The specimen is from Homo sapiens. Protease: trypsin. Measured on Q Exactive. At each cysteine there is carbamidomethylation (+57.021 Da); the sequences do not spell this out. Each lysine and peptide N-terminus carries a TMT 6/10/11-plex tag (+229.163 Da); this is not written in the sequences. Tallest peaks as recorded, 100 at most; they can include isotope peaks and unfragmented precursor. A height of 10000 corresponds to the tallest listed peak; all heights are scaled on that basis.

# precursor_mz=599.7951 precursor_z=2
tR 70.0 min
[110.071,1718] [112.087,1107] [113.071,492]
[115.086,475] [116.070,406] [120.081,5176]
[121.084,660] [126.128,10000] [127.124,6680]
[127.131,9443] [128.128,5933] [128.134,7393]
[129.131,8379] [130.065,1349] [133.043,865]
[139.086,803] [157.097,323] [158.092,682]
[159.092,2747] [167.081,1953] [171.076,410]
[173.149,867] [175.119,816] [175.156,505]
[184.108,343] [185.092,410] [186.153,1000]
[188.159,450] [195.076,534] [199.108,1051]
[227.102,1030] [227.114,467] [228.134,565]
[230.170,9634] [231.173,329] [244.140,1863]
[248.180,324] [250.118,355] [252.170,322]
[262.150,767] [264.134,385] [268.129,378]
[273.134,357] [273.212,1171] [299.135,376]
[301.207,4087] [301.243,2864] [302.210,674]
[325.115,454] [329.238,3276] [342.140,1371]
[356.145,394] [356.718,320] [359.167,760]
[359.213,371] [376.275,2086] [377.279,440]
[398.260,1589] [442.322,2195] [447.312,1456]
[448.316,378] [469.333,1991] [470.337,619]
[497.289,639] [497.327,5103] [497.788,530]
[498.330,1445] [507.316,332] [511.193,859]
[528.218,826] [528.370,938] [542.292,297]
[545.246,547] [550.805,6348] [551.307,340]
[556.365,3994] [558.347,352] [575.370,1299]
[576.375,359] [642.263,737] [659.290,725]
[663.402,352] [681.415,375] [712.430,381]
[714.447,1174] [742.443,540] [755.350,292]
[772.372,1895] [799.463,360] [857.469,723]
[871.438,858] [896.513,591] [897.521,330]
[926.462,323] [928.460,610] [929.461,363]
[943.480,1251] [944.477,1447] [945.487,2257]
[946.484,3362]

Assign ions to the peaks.
y1 +R	175.119
b1 +V	329.238
b2 +L	442.322
b3 +N	556.365
b4 +W	742.443
b5 +D	857.469
y1-NH3	158.092
y2-H3PO4	244.140
y3-H3PO4	359.167
y4-H3PO4	545.246
y5-H3PO4	659.290
y6-H3PO4	772.372
a1	301.243
a3	528.370
a4	714.447
p-H3PO4^2	550.805
Imm-R-NH3	112.087
Imm-W	159.092
cleaved tag	230.170
reporter ion	126.128
reporter ion	127.124
reporter ion	127.131
reporter ion	128.128
reporter ion	128.134
reporter ion	129.131
cleaved tag iso1	231.173
p-H3PO4^2 iso1	551.307

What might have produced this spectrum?
1. VLNWDS(+79.97)R (99%)

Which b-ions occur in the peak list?
b1, b2, b3, b4 and b5.

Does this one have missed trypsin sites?
Missed sites: 0.